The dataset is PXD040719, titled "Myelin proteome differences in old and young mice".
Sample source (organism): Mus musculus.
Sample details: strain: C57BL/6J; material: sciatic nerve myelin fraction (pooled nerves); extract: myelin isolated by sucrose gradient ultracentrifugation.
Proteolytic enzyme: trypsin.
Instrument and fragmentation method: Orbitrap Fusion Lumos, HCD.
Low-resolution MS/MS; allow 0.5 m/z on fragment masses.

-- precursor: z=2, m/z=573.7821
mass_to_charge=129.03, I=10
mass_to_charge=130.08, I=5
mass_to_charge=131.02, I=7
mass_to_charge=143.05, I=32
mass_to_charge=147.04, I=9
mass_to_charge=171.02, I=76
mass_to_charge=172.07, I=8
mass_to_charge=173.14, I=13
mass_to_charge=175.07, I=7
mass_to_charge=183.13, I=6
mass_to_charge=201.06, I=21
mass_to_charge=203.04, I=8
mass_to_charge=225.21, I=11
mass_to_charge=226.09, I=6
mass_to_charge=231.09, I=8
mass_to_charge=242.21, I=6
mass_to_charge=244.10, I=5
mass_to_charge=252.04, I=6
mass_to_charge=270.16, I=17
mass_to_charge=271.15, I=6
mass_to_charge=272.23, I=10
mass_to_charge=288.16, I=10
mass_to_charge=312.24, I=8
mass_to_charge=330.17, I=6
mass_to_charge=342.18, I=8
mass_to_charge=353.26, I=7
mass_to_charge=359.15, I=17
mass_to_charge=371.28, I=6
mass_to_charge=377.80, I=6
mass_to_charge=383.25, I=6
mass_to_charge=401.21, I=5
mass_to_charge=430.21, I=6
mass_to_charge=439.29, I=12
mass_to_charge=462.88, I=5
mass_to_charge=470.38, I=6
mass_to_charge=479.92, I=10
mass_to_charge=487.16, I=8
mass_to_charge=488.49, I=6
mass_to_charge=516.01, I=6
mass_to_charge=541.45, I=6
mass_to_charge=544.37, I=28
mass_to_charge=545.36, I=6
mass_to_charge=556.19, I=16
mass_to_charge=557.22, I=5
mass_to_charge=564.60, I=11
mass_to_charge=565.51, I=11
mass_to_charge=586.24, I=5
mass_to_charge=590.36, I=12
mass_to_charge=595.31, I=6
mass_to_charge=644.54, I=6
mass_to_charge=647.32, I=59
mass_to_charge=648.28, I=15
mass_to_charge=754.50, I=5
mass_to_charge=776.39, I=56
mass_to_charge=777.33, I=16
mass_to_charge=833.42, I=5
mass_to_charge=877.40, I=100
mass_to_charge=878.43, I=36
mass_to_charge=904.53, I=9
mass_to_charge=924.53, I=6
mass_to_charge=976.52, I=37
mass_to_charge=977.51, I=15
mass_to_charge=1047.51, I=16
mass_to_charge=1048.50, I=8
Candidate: VAVTEGCQPSR
Confidence: 0.99
Mods: none
Molecular formula: C46H79N15O17S
Backbone bonds with an ion: 9 of 10
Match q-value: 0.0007
From protein: Filamin-B (Flnb, Q80X90)
Residues: 1320-1330
Taxon: Mus musculus
Measured neutral mass: 1145.550 Da
Order not shown by the fragments: P9-S10
Matched peaks: {"y_1 +R": 175.07, "y_3 +PS": 359.15, "y_4 +Q": 487.16, "y_5 +C": 590.36, "y_6 +G": 647.32, "y_7 +E": 776.39, "y_8 +T": 877.40, "y_8++": 439.29, "y_9 +V": 976.52, "y_10 +A": 1047.51, "b_2 +VA": 171.02, "b_3 +V": 270.16, "b_4 +T": 371.28, "y_2-H2O": 244.10, "y_3-NH3": 342.18, "y_9-H2O++": 479.92, "b_4-H2O": 353.26, "a_2": 143.05, "a_3": 242.21, "y_6 13C": 648.28, "y_7 13C": 777.33, "y_8 13C": 878.43, "y_9 13C": 977.51, "y_10 13C": 1048.50}